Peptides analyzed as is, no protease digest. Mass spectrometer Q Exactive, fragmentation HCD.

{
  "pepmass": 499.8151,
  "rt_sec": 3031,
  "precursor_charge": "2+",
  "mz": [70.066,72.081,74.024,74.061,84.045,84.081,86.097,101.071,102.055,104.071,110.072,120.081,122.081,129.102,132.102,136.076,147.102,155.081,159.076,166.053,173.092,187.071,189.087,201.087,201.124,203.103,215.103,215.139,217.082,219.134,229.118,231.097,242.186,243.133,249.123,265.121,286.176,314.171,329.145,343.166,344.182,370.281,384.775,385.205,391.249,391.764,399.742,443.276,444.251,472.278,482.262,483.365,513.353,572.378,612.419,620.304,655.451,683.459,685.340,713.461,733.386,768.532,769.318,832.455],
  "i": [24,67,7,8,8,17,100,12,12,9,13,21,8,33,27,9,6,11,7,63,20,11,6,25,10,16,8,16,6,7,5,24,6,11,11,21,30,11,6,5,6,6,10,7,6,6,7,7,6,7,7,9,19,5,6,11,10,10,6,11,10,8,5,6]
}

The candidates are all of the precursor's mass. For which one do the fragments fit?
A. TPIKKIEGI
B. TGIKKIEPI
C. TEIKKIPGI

C fits best. Number of matched b and y ions: 1 for A, 2 for B and 9 for C.

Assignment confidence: 0.99
Ion assignments:
  132.102 y1
  286.176 y3
  655.451 y6
  768.532 y7
  384.775 y7++
  231.097 b2
  344.182 b3
  472.278 b4
  713.461 b6
  74.061 a1
  203.103 a2
  370.281 int IKK
  483.365 int IKKI
  70.066 P immonium
  84.045 E-H2O immonium
  84.081 K-NH3 immonium
  86.097 L/I immonium
  102.055 E immonium